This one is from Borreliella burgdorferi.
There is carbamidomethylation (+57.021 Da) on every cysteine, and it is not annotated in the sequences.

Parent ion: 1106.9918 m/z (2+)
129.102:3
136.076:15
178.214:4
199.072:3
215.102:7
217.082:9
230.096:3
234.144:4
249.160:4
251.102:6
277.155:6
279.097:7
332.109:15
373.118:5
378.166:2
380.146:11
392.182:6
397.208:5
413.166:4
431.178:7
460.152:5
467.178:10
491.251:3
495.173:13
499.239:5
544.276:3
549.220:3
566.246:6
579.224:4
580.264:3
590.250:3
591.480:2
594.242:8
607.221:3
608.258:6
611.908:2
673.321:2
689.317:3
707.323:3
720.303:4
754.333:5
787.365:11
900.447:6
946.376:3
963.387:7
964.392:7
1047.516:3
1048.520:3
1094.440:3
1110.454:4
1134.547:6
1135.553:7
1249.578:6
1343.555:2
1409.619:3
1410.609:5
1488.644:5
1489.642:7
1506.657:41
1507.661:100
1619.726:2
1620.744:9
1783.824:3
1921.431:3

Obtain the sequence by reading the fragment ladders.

Precursor at m/z 1106.9918 and 2+, hence neutral mass 2211.969 Da.

y series (read from the C-terminus; start 19.018, water plus a proton):
y2 234.144: +215.126 = tentatively K + S, order unknown
y3 397.208: +163.064 = Y
y4 544.276: +147.068 = F
y5 673.321: +129.045 = E
y6 787.365: +114.044 = N
y7 900.447: +113.082 = L/I
y8 1047.516: +147.069 = F
y9 1134.547: +87.031 = S
y10 1249.578: +115.031 = D
y11 1409.619: +160.041 = C(+57.02)
y12 1506.657: +97.038 = P
y13 1619.726: +113.069 = L/I
From the last y ion to the whole peptide (MH+): 593.25 = a gap of unknown composition

b ions, from the N-terminus, starting at a proton (1.007):
b2 215.102: +214.095 = tentatively D + V, order unknown
b4 431.178: +216.076 = tentatively D + T, or E + S, order unknown
b5 594.242: +163.064 = Y
b6 707.323: +113.081 = L/I

Together the steps give [214.095 Da][216.076 Da]YLPCDSFLNEFY[215.126 Da], with each open stretch written as its mass. L is written for L/I.

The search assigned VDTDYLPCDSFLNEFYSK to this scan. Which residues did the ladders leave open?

VD accounts for the 214.095 gap (calc. 214.095).
TD accounts for the 216.076 gap (calc. 216.075).
SK accounts for the 215.126 gap (calc. 215.127).
The whole peptide comes to 2211.967 Da, against 2211.969 measured.

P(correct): 0.99
Ions assigned:
129.102: y1-18
136.076: immonium Y
215.102: b2
234.144: y2
332.109: internal-DTD
373.118: internal-PCD
380.146: internal-TDY
392.182: internal-DYL
397.208: y3
413.166: b4-18
431.178: b4
460.152: internal-PCDS
495.173: internal-DTDY
544.276: y4
566.246: a5
594.242: b5
607.221: internal-PCDSF
673.321: y5
689.317: b6-18
707.323: b6
720.303: internal-PCDSFL
787.365: y6
900.447: y7
1047.516: y8
1134.547: y9
1135.553: y9 13C
1249.578: y10
1409.619: y11
1410.609: y11 13C
1488.644: y12-18
1489.642: y12-17
1506.657: y12
1619.726: y13